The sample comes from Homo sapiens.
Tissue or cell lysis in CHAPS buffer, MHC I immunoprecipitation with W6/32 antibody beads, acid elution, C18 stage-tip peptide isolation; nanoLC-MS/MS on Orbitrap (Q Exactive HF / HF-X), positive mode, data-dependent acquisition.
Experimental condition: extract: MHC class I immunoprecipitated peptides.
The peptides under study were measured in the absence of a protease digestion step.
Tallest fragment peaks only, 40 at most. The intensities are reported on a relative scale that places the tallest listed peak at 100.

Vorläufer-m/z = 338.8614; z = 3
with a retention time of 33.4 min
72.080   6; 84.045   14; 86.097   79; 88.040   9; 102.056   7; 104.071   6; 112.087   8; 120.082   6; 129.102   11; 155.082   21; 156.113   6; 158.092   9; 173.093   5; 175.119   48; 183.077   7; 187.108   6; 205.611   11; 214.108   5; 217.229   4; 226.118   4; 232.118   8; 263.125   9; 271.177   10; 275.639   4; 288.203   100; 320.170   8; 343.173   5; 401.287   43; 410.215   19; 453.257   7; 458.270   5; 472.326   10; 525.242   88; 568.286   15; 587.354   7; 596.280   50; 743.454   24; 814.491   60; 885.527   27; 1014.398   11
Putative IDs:
1) EAARDAILR: 99%
Modifications: none; Formula: C42H75N15O14; Calculated monoisotopic mass: 1013.5618 Da; Explained intensity: 83%; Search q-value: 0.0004; Organism: Homo sapiens; Precursor neutral mass: 1013.562 Da; Order taken from the database: none
Assigned peaks: 84.045 (imm. E-H2O), 86.097 (imm. L/I), 88.040 (imm. D), 102.056 (a1), 112.087 (imm. R-NH3), 158.092 (y1-NH3), 173.093 (a2), 175.119 (y1), 183.077 (b2-H2O), 205.611 (b4-H2O^2), 263.125 (b5-H2O^2), 271.177 (y2-NH3), 288.203 (y2), 343.173 (ARD internal), 401.287 (y3), 410.215 (b4-H2O), 472.326 (y4), 525.242 (b5-H2O), 587.354 (y5), 596.280 (b6-H2O), 743.454 (y6), 814.491 (y7), 885.527 (y8)